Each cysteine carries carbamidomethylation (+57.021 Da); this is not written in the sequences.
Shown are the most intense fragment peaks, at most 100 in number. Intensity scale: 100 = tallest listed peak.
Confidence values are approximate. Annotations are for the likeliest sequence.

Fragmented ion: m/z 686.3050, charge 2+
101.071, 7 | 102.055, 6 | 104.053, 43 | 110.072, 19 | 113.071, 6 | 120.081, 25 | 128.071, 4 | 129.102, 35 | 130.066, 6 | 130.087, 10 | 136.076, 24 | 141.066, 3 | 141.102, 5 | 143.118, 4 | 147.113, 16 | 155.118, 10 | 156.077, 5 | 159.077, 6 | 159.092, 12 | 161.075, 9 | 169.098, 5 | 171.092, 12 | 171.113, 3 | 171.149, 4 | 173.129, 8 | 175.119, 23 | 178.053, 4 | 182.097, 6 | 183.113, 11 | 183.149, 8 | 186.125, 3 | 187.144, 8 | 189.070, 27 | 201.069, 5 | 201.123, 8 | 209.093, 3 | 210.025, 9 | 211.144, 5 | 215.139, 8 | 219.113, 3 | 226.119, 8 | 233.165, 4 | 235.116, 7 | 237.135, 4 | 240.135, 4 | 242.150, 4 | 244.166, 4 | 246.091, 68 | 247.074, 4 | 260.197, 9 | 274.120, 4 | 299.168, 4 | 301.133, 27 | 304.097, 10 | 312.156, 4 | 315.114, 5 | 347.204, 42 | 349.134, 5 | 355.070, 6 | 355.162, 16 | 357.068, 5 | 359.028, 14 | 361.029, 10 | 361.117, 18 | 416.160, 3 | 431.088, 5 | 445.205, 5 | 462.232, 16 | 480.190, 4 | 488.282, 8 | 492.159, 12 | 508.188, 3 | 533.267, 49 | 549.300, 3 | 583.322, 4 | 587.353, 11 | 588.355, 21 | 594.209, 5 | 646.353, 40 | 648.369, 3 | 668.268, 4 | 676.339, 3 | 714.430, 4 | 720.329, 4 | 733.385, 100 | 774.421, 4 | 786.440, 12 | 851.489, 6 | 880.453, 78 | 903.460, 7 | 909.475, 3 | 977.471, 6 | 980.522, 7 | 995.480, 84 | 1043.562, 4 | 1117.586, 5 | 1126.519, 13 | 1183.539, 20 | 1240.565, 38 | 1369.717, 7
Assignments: y1 +R (175.119), y3 +AT (347.204), y4 +D (462.232), y5 +A (533.267), y6 +I (646.353), y7 +S (733.385), y8 +F (880.453), y9 +D (995.480), y10 +M (1126.519), y11 +G (1183.539), y12 +G (1240.565), b2 +MG (189.070), b3 +G (246.091), b5 +MD (492.159), y4-NH3 (445.205), y9-H2O (977.471), a2 (161.075), internal-SI-CO (173.129), internal-SI-H2O (183.113), internal-SI (201.123), internal-MD (247.074), internal-GMD (304.097), internal-GGMD (361.117), immonium M (104.053), immonium F (120.081)
Proposed sequence: MGGMDFSIADATR (99%)
Theoretical neutral mass: 1370.5959 Da
Precursor error: -0.3 ppm
Intensity explained: 58%

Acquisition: The sample was digested using trypsin. Peaks come from MaxQuant's processed lists, in which most multiply charged fragments are given as 1+.